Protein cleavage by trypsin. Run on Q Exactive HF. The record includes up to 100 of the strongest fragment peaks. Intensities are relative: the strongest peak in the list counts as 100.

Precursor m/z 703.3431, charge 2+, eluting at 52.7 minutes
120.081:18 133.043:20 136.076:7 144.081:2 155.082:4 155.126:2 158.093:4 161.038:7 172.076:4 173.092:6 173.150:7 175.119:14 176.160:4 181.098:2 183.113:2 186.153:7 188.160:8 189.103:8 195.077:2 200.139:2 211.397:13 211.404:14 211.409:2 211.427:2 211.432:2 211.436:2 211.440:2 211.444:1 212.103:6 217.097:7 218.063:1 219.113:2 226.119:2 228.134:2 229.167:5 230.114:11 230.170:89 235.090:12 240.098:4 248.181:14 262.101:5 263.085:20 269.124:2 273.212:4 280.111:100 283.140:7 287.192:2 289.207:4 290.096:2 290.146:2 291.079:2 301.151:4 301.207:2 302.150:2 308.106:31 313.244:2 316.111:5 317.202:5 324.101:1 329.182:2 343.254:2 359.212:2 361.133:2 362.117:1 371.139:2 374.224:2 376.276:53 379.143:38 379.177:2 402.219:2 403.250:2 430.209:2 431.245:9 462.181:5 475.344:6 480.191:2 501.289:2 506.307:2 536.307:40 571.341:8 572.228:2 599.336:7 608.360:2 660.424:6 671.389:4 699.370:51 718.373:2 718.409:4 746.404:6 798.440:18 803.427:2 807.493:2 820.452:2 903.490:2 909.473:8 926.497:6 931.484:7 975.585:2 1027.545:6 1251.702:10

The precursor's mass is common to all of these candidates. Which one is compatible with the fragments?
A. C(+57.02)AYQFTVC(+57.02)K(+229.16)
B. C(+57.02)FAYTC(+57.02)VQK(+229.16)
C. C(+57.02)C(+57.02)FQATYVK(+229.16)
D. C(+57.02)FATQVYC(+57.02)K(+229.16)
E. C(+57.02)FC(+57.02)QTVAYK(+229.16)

D
Matched b and y fragment ions: 2 for A, 4 for B, 2 for C, 9 for D and 2 for E.

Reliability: very strong, 99%
Peaks accounted for:
- 120.081: imm(F)
- 133.043: a1
- 136.076: imm(Y)
- 155.082: int. AT-H2O
- 173.092: int. AT
- 200.139: int. QV-CO
- 212.103: int. TQ-H2O
- 219.113: int. FA
- 228.134: int. QV
- 230.114: int. TQ
- 230.170: tag ion
- 280.111: a2
- 283.140: int. ATQ-H2O
- 290.096: b2-H2O
- 301.151: int. ATQ
- 308.106: b2
- 324.101: int. YC(+57.02)
- 329.182: int. TQV
- 361.133: b3-H2O
- 376.276: y1
- 379.143: b3
- 462.181: b4-H2O
- 480.191: b4
- 536.307: y2
- 699.370: y3
- 798.440: y4
- 909.473: y5-NH3
- 926.497: y5
- 1027.545: y6